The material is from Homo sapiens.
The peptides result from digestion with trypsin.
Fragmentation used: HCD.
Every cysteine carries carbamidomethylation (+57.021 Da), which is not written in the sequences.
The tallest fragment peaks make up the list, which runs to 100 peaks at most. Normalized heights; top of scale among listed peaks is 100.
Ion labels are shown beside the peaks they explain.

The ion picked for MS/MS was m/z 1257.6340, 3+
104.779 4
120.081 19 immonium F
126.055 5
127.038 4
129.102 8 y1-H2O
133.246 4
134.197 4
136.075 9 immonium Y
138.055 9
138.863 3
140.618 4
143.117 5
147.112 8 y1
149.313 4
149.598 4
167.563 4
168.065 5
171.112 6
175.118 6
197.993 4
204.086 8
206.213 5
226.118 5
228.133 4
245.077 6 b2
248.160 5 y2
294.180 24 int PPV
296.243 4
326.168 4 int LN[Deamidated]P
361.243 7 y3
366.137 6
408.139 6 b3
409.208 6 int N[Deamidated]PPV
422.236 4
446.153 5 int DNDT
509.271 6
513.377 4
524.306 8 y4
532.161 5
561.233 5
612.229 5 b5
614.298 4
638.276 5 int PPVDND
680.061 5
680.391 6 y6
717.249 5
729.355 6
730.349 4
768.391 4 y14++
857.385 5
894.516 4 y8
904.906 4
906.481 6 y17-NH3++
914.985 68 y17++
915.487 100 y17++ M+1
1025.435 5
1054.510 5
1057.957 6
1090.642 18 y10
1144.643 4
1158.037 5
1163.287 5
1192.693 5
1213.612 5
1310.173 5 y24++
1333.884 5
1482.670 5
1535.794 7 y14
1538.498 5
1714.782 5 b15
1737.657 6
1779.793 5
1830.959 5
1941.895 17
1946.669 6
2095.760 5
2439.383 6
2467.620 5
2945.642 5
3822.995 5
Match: EDYFGITNLVEHPAQLN[Deamidated]PPVDNDTPVTLGVYLTK 0.75 / EDYFGITNLVEHPAQ[Deamidated]LNPPVDNDTPVTLGVYLTK 0.05 / EDYFGITNLVEHPAQLNPPVDNDTPVTLGVYLTK at M+1 0.05
Taxon: Homo sapiens